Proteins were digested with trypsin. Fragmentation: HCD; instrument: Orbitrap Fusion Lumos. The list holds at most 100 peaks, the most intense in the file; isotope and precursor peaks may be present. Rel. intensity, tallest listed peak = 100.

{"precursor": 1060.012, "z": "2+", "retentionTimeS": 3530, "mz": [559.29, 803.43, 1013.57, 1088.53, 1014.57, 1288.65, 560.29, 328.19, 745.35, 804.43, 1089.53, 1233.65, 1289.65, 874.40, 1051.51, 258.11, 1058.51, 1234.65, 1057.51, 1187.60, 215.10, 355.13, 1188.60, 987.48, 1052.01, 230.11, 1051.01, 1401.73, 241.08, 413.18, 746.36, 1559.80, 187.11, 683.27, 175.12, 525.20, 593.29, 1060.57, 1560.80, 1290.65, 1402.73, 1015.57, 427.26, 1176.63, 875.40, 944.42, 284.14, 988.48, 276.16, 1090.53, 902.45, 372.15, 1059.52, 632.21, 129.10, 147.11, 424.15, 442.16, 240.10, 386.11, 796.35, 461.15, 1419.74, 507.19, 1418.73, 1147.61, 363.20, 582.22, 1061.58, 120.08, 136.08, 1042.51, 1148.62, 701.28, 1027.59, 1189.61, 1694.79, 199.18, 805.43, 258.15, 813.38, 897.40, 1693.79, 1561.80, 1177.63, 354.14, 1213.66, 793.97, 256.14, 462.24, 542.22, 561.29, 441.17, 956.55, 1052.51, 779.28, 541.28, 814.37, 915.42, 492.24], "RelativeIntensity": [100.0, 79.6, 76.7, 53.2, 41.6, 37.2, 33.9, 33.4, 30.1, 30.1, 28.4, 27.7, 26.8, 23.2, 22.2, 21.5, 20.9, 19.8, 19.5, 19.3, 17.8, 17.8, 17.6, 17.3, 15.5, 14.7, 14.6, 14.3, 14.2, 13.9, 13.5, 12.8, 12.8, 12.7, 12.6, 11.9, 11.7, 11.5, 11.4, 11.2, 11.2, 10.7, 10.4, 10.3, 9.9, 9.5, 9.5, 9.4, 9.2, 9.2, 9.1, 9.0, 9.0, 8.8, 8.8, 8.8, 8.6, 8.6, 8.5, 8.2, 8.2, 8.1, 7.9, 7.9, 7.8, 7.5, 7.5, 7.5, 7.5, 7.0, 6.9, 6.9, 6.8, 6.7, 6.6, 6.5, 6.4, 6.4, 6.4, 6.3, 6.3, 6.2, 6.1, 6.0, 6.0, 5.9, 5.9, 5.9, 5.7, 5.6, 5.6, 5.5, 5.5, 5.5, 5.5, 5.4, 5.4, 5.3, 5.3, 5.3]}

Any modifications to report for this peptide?
None to report.

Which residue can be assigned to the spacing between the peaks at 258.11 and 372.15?
A gap of 114.04 fits asparagine (N), residue mass 114.04.

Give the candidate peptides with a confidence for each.
QENSTGTLTVTLEGEPWEK, probability 0.99

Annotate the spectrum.
147.11 → y1
276.16 → y2
462.24 → y3
559.29 → y4
745.35 → y6
874.40 → y7
987.48 → y8
1088.53 → y9
1187.60 → y10
1288.65 → y11
1401.73 → y12
1559.80 → y14
258.11 → b2
372.15 → b3
129.10 → y1-H2O
258.15 → y2-H2O
541.28 → y4-H2O
240.10 → b2-H2O
241.08 → b2-NH3
354.14 → b3-H2O
355.13 → b3-NH3
441.17 → b4-H2O
442.16 → b4-NH3
542.22 → b5-H2O
701.28 → b7-NH3
813.38 → b8-H2O
915.42 → b9-NH3
230.11 → a2
1051.01 → precursor-H2O^2
256.14 → internal PW-CO
284.14 → internal PW
413.18 → internal EPW
560.29 → y4 13C
561.29 → y4 13C2
746.36 → y6 13C
875.40 → y7 13C
988.48 → y8 13C
1051.51 → precursor-H2O^2 13C
1052.01 → precursor-H2O^2 13C2
1052.51 → precursor-H2O^2 13C3
1089.53 → y9 13C
1090.53 → y9 13C2
1188.60 → y10 13C
1189.61 → y10 13C2
1289.65 → y11 13C
1290.65 → y11 13C2
1402.73 → y12 13C
1560.80 → y14 13C
1561.80 → y14 13C2

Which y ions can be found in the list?
y1, y2, y3, y4, y6, y7, y8, y9, y10, y11, y12 and y14.

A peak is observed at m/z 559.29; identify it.
For m/z 559.29, the assignment is y4: the last 4 residues (PWEK), charge 1+.

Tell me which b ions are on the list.
b2 and b3.

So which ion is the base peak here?
m/z: 559.29 | Ion: y4 | Description: the last 4 residues (PWEK), charge 1+